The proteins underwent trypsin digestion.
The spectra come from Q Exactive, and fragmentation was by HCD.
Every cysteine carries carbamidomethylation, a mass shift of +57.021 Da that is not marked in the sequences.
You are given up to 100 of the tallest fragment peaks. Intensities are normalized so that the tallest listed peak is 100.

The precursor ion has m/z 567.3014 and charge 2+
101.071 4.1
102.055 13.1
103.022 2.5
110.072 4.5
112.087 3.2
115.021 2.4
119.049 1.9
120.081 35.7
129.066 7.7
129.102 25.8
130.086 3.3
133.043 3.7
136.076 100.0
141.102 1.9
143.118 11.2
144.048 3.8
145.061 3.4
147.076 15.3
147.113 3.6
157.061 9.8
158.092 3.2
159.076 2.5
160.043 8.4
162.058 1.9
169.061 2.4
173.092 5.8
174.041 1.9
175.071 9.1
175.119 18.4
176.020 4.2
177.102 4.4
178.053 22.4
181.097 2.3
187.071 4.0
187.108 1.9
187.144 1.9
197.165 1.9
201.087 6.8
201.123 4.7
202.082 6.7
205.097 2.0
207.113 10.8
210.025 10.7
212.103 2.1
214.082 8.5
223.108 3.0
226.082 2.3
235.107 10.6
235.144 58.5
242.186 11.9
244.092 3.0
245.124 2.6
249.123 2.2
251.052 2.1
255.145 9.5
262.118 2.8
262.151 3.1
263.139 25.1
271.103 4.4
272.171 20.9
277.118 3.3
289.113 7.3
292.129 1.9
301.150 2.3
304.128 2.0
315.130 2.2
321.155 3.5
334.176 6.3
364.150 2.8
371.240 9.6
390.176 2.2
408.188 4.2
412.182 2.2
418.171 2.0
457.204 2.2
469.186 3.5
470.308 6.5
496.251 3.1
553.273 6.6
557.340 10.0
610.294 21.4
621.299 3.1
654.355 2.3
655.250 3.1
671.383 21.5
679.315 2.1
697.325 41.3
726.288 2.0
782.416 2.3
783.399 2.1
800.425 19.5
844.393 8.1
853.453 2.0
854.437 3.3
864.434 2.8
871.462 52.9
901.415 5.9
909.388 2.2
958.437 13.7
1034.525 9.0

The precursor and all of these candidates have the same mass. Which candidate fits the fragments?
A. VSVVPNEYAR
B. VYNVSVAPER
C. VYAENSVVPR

Result: C, VYAENSVVPR. The number of matched b and y ions is 3 for A, 4 for B and 11 for C.

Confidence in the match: 99%
Annotated peaks:
- Imm-E, 102.055
- Imm-R-NH3, 112.087
- Imm-Y, 136.076
- y1-NH3, 158.092
- int AE-CO, 173.092
- y1, 175.119
- int SV, 187.108
- int AE, 201.087
- int NS, 202.082
- int YA-CO, 207.113
- int EN-H2O, 226.082
- int YA, 235.107
- a2, 235.144
- int EN, 244.092
- y2-NH3, 255.145
- b2, 263.139
- y2, 272.171
- int NSV, 301.150
- int AEN, 315.130
- b3, 334.176
- int YAE, 364.150
- y3, 371.240
- y4, 470.308
- y5, 557.340
- y6-NH3, 654.355
- y6, 671.383
- y7-H2O, 782.416
- y7-NH3, 783.399
- y7, 800.425
- y8-H2O, 853.453
- y8-NH3, 854.437
- y8, 871.462
- y9, 1034.525